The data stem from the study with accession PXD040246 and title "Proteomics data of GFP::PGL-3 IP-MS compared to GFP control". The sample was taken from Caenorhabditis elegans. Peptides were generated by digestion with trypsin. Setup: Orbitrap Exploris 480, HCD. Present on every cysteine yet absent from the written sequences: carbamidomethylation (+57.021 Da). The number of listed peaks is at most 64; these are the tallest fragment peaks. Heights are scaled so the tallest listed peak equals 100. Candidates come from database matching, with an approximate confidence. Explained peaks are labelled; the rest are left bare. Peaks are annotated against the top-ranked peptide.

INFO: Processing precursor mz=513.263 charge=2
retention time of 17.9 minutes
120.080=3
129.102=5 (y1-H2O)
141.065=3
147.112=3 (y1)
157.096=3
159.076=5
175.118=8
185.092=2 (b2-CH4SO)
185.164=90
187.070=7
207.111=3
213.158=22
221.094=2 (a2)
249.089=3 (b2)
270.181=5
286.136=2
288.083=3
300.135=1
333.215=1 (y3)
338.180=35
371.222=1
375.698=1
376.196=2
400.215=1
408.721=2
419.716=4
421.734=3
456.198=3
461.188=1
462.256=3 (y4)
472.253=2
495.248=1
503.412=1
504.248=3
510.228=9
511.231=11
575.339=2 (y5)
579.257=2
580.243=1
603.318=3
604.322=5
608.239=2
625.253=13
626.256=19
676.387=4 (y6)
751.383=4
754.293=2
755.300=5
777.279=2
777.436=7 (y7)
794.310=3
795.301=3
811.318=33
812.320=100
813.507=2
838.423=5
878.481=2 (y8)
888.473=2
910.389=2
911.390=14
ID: M(+15.99)TTTLESVK - 90%
Elemental formula: C42H76N10O17S
Calculated mass: 1024.5111 Da
Cleavages seen: 7 of 8
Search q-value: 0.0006
Organism: Caenorhabditis elegans
Measured neutral mass: 1024.511 Da
Order not fixed by the main ion series: S7-V8